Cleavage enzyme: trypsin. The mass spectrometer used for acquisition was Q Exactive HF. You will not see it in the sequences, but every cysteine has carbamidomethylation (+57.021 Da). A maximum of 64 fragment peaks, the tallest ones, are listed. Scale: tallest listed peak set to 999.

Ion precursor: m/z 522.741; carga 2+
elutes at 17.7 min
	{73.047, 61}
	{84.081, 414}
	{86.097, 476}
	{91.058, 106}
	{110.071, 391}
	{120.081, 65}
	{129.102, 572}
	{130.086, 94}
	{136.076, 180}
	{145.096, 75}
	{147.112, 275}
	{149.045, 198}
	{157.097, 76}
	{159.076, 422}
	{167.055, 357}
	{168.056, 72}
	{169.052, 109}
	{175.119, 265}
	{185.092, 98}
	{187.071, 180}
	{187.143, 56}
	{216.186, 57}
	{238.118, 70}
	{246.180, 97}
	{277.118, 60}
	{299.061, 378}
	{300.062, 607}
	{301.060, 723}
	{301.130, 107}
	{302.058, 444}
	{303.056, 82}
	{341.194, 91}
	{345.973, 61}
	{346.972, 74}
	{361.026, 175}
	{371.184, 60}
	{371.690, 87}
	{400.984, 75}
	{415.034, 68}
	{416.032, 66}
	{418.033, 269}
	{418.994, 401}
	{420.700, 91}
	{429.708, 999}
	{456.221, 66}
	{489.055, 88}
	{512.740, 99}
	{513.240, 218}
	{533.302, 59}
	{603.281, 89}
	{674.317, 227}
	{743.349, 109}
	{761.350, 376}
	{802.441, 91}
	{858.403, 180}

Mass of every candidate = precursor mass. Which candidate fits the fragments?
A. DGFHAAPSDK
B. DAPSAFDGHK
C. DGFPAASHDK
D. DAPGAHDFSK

B, that is, DAPSAFDGHK. The b and y ions that match come to 1 for A, 9 for B, 1 for C and 5 for D.

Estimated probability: 0.99
Peak identities:
imm. K-NH3: 84.081
imm. H: 110.071
imm. F: 120.081
y1-H2O: 129.102
y1-NH3: 130.086
y1: 147.112
a2: 159.076
b2: 187.071
y3: 341.194
y8-H2O²⁺: 420.700
y8²⁺: 429.708
y4: 456.221
y5: 603.281
y6: 674.317
y7-H2O: 743.349
y7: 761.350
y8: 858.403